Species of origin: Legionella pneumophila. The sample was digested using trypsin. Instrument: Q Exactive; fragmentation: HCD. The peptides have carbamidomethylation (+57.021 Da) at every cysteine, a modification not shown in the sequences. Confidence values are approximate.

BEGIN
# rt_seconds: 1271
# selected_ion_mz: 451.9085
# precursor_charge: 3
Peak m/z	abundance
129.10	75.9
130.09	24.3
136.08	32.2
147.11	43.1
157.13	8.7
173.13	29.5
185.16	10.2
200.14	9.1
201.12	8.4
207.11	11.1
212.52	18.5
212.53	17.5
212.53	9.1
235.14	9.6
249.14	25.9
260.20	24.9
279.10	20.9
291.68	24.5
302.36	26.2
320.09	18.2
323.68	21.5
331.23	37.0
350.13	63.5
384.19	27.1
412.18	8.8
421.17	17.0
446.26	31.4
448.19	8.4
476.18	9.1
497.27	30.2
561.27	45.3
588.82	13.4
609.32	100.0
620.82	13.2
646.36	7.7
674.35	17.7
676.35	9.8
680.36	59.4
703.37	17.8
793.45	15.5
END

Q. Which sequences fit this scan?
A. {"IKDGM[+15.9949]IAYDALK": "99%"}

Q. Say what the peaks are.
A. 147.11 [y1]; 260.20 [y2]; 331.23 [y3]; 446.26 [y4]; 609.32 [y5]; 680.36 [y6]; 793.45 [y7]; 620.82 [y11(2+)]; 561.27 [b5]; 674.35 [b6]; 129.10 [y1-H2O]; 130.09 [y1-NH3]; 588.82 [y11-CH4SO(2+)]; 497.27 [b5-CH4SO]; 646.36 [a6]; 279.10 [YD internal]; 320.09 [DGM[+15.9949] internal]; 350.13 [AYD internal]; 421.17 [AYDA internal]; 448.19 [KDGM[+15.9949] internal]; 136.08 [imm. Y]

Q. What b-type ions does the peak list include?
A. b5 and b6.

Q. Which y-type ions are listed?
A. y1, y2, y3, y4, y5, y6, y7 and y11.

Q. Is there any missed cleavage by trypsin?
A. The missed-cleavage count is 1, with no cut after K2.